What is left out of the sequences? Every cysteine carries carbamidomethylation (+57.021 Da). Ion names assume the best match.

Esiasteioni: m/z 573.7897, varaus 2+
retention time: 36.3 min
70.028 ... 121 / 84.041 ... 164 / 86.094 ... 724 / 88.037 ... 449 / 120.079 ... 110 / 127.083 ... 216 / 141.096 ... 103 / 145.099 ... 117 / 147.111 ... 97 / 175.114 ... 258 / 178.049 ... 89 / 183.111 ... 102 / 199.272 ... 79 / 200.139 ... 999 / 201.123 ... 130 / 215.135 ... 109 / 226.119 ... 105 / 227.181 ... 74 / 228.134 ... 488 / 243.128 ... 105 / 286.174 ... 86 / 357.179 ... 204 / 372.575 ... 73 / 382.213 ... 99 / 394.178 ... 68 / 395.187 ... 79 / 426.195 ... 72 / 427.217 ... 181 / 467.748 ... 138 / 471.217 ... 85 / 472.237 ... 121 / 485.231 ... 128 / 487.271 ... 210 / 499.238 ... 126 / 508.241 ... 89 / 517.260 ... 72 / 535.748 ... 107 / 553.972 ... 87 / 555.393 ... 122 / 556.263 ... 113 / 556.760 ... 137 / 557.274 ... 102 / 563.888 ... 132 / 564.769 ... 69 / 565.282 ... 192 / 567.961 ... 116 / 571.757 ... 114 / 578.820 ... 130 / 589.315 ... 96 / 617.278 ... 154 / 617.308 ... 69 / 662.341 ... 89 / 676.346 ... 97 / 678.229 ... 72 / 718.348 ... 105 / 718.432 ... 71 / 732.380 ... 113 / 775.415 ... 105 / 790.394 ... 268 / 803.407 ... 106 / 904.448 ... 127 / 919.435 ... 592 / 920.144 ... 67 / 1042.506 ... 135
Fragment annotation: y_1 +K at 147.111 | y_5 at 589.315 | y_6 +S at 676.346 | y_7 +N at 790.394 | y_8 +E at 919.435 | b_2 +NL at 228.134 | b_3 +E at 357.179 | b_4 +N at 471.217 | y_4-H2O at 472.237 | y_9-NH3++ at 508.241 | a_2 at 200.139 | parent-H2O++ at 564.769 | parent-NH3++ at 565.282 | immonium L/I at 86.094
Candidate peptides:
* NLENSVDDLK (0.90)
Mods: none
Elemental formula: C47H79N13O20
Precursor neutral mass: 1145.565 Da

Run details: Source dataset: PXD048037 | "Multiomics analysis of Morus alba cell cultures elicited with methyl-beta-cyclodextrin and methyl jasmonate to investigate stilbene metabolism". The sample comes from Morus alba. Recorded for this sample: material: suspension culture cells; extract: total protein, phenol extraction, tryptic digest. Digestion protease: trypsin. The peptide ions were fragmented by CID; the mass spectrometer was 6550 iFunnel Q-TOF LC/MS.